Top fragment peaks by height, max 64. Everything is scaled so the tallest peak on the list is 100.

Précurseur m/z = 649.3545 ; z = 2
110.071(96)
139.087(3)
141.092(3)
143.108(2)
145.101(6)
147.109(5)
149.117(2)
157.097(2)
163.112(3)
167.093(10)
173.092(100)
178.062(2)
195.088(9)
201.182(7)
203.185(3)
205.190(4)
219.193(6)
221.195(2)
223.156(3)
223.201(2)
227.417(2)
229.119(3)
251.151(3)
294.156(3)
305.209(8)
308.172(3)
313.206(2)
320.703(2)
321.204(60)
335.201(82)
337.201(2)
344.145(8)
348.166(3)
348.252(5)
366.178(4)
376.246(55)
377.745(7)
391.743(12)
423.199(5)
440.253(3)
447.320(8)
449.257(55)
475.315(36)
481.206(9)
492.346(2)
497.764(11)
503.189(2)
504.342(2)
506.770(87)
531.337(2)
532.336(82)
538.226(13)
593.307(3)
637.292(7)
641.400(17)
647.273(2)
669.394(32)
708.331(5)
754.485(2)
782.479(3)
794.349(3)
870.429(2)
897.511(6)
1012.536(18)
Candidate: (+304.21)-AVGHLDDLPG (99%)
Modifications: an iTRAQ 8-plex tag on the N-terminus
Molecular formula: C50[13C]7H92N15[15N]O18
Monoisotopic mass: 1296.6981 Da
Precursor error: -2.8 ppm
Explained intensity: 73%
Observed mass: 1296.694 Da
Specificity: one end was not made by the enzyme
Residues whose order the peaks leave open: P9-G10
Annotated peaks:
110.071(96) [immonium H]
139.087(3) [?]
141.092(3) [?]
143.108(2) [?]
145.101(6) [?]
147.109(5) [?]
149.117(2) [?]
157.097(2) [int. VG]
163.112(3) [?]
167.093(10) [int. GH-CO]
173.092(100) [y2]
178.062(2) [?]
195.088(9) [int. GH]
201.182(7) [?]
203.185(3) [?]
205.190(4) [?]
219.193(6) [?]
221.195(2) [?]
223.156(3) [int. HL-CO]
223.201(2) [?]
227.417(2) [?]
229.119(3) [int. LD]
251.151(3) [int. HL]
294.156(3) [int. VGH]
305.209(8) [whole tag]
308.172(3) [int. GHL]
313.206(2) [?]
320.703(2) [?]
321.204(60) [?]
335.201(82) [?]
337.201(2) [?]
344.145(8) [int. LDD]
348.166(3) [?]
348.252(5) [a1]
366.178(4) [int. HLD]
376.246(55) [b1]
377.745(7) [?]
391.743(12) [b5 2+]
423.199(5) [int. GHLD]
440.253(3) [b6-H2O 2+]
447.320(8) [a2]
449.257(55) [b6 2+]
475.315(36) [b2]
481.206(9) [?]
492.346(2) [?]
497.764(11) [b7-H2O 2+]
503.189(2) [?]
504.342(2) [a3]
506.770(87) [b7 2+]
531.337(2) [?]
532.336(82) [b3]
538.226(13) [?]
593.307(3) [?]
637.292(7) [?]
641.400(17) [a4]
647.273(2) [?]
669.394(32) [b4]
708.331(5) [?]
754.485(2) [a5]
782.479(3) [b5]
794.349(3) [?]
870.429(2) [?]
897.511(6) [b6]
1012.536(18) [b7]

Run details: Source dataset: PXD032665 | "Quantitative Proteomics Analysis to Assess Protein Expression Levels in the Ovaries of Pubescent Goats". Organism of origin: Capra hircus. The sample: strain: Anhui white goat; material: ovary; itraq mix: prepubertal and pubertal ovaries. Digestion of the proteins employed trypsin. Spectra from Q Exactive HF.